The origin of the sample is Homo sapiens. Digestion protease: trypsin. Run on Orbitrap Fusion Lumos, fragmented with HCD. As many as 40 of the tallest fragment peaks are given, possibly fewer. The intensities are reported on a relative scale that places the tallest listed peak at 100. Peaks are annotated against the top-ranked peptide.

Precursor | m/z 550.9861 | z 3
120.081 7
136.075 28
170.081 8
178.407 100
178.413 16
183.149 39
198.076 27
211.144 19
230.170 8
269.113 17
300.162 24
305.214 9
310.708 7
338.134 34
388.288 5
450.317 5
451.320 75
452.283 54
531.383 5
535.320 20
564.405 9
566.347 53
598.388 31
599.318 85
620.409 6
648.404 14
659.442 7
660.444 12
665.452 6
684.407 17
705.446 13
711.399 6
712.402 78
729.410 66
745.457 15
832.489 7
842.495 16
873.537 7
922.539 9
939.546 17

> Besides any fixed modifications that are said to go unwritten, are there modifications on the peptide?
Yes. The peptide carries the following: a TMTpro tag on the N-terminus, oxidation on M2 and a TMTpro tag on K8.

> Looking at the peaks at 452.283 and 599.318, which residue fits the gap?
Between the peaks lies a gap of 147.035, matching methionine (M) with oxidation, for which the residue mass is 147.035.

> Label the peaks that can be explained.
451.320: y1 +K[+304.2071] | 566.347: y2 +D | 729.410: y3 +Y | 842.495: y4 +L | 939.546: y5 +P | 452.283: b1 +[+304.2071]-F | 599.318: b2 +M[+15.9949] | 712.402: b3 +I | 922.539: b5 +PL | 711.399: y3-H2O | 535.320: b2-CH4SO | 648.404: b3-CH4SO | 745.457: b4-CH4SO | 684.407: a3 | 183.149: internal IP-CO | 211.144: internal IP | 120.081: imm. F | 136.075: imm. Y | 305.214: cleaved tag

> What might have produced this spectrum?
[+304.2071]-FM[+15.9949]IPLYDK[+304.2071] [high]

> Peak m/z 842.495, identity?
The signal at m/z 842.495 is annotated y4: the last 4 residues (LYDK), charge 1+.